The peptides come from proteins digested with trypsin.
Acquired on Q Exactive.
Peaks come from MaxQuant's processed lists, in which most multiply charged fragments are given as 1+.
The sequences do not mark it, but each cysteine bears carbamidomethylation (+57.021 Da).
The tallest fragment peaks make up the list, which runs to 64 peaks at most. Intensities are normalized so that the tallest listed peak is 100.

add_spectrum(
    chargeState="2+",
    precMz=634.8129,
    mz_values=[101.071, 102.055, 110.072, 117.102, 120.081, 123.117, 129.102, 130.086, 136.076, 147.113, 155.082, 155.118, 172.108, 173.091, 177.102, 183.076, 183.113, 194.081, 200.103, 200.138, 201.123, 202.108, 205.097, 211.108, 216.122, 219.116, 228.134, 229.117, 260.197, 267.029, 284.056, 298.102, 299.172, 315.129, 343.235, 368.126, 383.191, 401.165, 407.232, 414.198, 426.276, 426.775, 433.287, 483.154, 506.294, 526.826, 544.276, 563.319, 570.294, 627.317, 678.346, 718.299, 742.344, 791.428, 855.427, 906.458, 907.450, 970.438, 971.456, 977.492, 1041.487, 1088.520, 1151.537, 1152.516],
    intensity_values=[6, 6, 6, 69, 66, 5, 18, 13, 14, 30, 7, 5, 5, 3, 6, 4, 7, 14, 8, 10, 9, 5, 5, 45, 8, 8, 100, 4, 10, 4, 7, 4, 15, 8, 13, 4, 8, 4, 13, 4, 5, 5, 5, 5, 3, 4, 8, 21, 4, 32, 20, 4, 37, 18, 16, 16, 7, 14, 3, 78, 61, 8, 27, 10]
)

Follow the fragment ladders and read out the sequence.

Precursor record: m/z 634.8129 | charge 2+ | neutral mass 1267.611 Da.

y series, reading in from the C-terminus, initial value water plus a proton (19.018):
y1 147.113: +128.095 = K
y2 260.197: +113.084 = L/I
y3 407.232: +147.035 = M(+15.99)
y4 570.294: +163.062 = Y
y5 627.317: +57.023 = G
y6 742.344: +115.027 = D
y7 855.427: +113.083 = L/I
y 1041.487: +186.060 = a gap consistent with W, or A + D, or E + G
Delta (MH+ - last y): 227.13 = a gap consistent with A + R, or L/I + N, or Q + V

b series, N-terminal end first, starting from the mass of a proton (1.007):
b2 228.134: +227.127 = a gap consistent with A + R, or L/I + N, or Q + V
b3 299.172: +71.038 = A
b4 414.198: +115.026 = D

Partial sequence: [227.127]ADLDGYM(+15.99)LK. L = Leu or Ile.

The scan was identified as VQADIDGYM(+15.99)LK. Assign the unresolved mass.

227.127 Da is VQ, whose residues add up to 227.127.
Peptide mass: 1267.612 Da (calculated).

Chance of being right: 99%
Assignments:
  228.13 b2
  977.49 y9-CH4SO
  1041.49 y9
  211.11 b2-NH3
  742.34 y6
  627.32 y5
  147.11 y1
  1151.54 y10-H2O
  563.32 y5-CH4SO
  678.35 y6-CH4SO
  129.10 y1-H2O
  791.43 y7-CH4SO
  855.43 y7
  906.46 y8-CH4SO
  299.17 b3
  136.08 Imm-Y
  407.23 y3
  130.09 y1-NH3
  343.24 y3-CH4SO
  260.20 y2
  200.14 a2
  1152.52 y10-NH3
  201.12 DI-CO internal
  200.10 QA internal
  315.13 QAD internal
  101.07 Imm-Q
  483.15 DGYM(+15.99) internal
  172.11 QA-CO internal
  368.13 GYM(+15.99) internal
  401.17 DIDG internal
  229.12 DI internal
  570.29 y4
  414.20 b4
  506.29 y4-CH4SO